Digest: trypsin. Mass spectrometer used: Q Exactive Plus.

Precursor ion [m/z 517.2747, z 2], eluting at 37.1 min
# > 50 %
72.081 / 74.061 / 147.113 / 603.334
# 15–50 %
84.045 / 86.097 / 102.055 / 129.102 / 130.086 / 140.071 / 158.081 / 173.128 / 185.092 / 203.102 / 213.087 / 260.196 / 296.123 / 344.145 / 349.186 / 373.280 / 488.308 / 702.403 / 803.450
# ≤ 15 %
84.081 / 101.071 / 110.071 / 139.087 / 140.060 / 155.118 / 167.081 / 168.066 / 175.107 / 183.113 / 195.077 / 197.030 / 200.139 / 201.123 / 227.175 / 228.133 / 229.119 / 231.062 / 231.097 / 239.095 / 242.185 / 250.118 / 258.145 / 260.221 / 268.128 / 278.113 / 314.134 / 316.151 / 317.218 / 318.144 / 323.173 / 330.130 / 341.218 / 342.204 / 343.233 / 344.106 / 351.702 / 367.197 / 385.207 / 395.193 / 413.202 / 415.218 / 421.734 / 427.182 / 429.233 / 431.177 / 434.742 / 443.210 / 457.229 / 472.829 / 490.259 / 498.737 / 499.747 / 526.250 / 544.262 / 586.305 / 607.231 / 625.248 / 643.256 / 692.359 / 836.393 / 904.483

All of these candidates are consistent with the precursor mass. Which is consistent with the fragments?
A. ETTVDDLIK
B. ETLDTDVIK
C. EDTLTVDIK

A, which is ETTVDDLIK. How many b and y ions does each candidate match? 9 for A, 5 for B and 3 for C.

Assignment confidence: 0.99
Labelled peaks: y5 (603.33); imm. T (74.06); imm. V (72.08); y1 (147.11); y6 (702.40); imm. L/I (86.10); int(TV-CO) (173.13); y7 (803.45); int(DDL) (344.15); y2 (260.20); y1-NH3 (130.09); imm. E-H2O (84.05); a2 (203.10); y4 (488.31); y1-H2O (129.10); a1 (102.06); y3 (373.28); b2-H2O (213.09); imm. K-NH3 (84.08); int(TV) (201.12); b3-H2O (314.13); int(VDD) (330.13); int(TVD) (316.15); int(TVDD) (431.18); int(TV-H2O) (183.11); int(VDDL) (443.21); b2 (231.10); b4-H2O (413.20); int(DDLI) (457.23); int(DD) (231.06); int(DL) (229.12); b6-H2O (643.26); y2-H2O (242.19); y6^2 (351.70); int(LI) (227.18); y5-NH3 (586.31); int(DLI) (342.20)